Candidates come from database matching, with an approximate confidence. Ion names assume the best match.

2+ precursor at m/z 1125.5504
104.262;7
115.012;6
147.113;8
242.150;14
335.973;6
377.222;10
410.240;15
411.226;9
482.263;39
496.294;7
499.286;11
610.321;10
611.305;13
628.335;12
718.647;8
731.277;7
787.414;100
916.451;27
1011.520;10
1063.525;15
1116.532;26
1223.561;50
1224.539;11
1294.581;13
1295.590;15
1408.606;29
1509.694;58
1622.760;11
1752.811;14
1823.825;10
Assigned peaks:
| m/z | ion |
|---|---|
| 147.113 | y1 +K |
| 377.222 | y3 +MV |
| 787.414 | y7 |
| 916.451 | y8 +E |
| 1063.525 | y9 +F |
| 1223.561 | y10 +C[Carbamidomethyl] |
| 1294.581 | y11 +A |
| 1509.694 | y13 +TN |
| 1622.760 | y14 +I |
| 242.150 | b2 +QL |
| 499.286 | b5 +SVA |
| 628.335 | b6 +E |
| 410.240 | b4-H2O |
| 411.226 | b4-NH3 |
| 482.263 | b5-NH3 |
| 610.321 | b6-H2O |
| 611.305 | b6-NH3 |
| 1116.532 | parent-H2O²⁺ |
| 1295.590 | y11 iso1 |
Candidate peptides:
- QLSVAEITNAC[Carbamidomethyl]FEPANQMVK - 0.99
Bond coverage: 11 of 19
Observed mass: 2249.086 Da

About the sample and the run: The specimen is from Homo sapiens. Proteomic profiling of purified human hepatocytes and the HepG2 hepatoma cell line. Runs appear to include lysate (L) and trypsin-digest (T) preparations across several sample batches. Fragmentation was carried out by HCD.